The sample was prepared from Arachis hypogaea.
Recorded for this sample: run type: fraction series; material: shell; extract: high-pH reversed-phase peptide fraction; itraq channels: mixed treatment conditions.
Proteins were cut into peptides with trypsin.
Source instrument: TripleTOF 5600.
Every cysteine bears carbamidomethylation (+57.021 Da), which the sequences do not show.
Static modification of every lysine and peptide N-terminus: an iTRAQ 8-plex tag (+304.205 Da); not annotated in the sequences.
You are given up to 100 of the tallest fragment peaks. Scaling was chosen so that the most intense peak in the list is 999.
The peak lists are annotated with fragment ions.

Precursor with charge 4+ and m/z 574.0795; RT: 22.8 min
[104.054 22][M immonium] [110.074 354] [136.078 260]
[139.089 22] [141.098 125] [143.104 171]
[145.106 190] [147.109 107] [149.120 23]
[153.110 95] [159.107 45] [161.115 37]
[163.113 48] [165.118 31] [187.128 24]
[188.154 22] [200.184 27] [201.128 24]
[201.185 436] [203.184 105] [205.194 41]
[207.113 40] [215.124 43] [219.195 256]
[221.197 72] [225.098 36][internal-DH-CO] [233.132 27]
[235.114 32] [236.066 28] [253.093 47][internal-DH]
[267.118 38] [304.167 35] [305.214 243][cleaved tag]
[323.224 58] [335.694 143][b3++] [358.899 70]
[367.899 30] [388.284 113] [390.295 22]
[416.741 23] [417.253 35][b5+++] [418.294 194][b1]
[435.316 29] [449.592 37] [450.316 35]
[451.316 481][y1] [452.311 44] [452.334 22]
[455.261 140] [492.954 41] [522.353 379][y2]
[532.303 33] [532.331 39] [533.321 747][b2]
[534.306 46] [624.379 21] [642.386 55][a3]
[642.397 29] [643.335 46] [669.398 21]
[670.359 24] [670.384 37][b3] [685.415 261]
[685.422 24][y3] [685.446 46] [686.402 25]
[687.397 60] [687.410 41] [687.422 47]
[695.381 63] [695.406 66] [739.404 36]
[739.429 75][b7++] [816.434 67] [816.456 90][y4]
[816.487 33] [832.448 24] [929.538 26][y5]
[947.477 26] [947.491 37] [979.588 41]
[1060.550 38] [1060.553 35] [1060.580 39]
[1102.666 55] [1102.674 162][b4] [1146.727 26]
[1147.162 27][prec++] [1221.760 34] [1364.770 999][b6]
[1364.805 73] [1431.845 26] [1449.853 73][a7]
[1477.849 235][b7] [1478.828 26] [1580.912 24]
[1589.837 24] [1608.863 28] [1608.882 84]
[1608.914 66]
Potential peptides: {"IDHKFDLMYAK": 0.99}
Error: -7.8 ppm | Share of listed intensity explained: 45% | Cleavages seen: 10 of 10 | Order not fixed by the main ion series: none